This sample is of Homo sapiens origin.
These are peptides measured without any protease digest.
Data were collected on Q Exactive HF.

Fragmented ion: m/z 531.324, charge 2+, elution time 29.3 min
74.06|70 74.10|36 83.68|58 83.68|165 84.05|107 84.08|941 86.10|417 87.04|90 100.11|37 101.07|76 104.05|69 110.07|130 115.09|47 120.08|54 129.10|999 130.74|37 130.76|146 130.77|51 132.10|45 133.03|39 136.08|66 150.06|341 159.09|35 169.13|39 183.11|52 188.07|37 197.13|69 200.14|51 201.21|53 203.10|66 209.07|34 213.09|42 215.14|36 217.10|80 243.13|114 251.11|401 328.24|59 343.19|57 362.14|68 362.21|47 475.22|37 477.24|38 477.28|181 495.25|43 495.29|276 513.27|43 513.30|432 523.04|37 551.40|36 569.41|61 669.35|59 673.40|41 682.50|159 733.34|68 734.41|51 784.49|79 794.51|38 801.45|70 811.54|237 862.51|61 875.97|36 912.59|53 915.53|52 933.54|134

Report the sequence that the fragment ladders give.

The precursor sits at m/z 531.324 with charge 2+, so the neutral mass is 1060.633 Da.

y series, C-terminal end first, starting from the mass of water plus a proton (19.018):
y1 150.06: +131.04 = M
y2 251.11: +101.05 = T
y ion 734.41: +483.30 = a gap that this step does not resolve
y ion 862.51: +128.10 = K
y ion 933.54: +71.03 = A
Intact peptide (MH+) less the final y ion: 128.10 = K

b-ion series, N-terminus onward, starting at 1.007 (a proton):
b2 200.14: +199.13 = a mass that would fit A + K
b3 328.24: +128.10 = K
b5 569.41: +241.17 = a mass that would fit K + L/I
b6 682.50: +113.09 = L/I
b7 811.54: +129.04 = E
b8 912.59: +101.05 = T
MH+ less water exceeds the last b ion by 131.04, corresponding to M

The steps fix KAK[241.17 Da]LETM, where a mass stands for residues that they leave open. Leu and Ile weigh the same, so both are written L.

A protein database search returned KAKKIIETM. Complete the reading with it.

The gap of 241.17 is KI, calculated 241.179.
Peptide mass: 1060.631 Da (calculated).

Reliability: firm, 99%
Marked peaks:
y1 +M	150.06
y2 +T	251.11
y6	734.41
y7 +K	862.51
y8 +A	933.54
b2 +KA	200.14
b3 +K	328.24
b5 +KI	569.41
b6 +I	682.50
b7 +E	811.54
b8 +T	912.59
y3-H2O	362.14
y4-H2O	475.22
y8-H2O	915.53
b2-NH3	183.11
b5-H2O	551.40
b7-NH3	794.51
Imm-T	74.06
Imm-E-H2O	84.05
Imm-K-NH3	84.08
Imm-L/I	86.10
Imm-M	104.05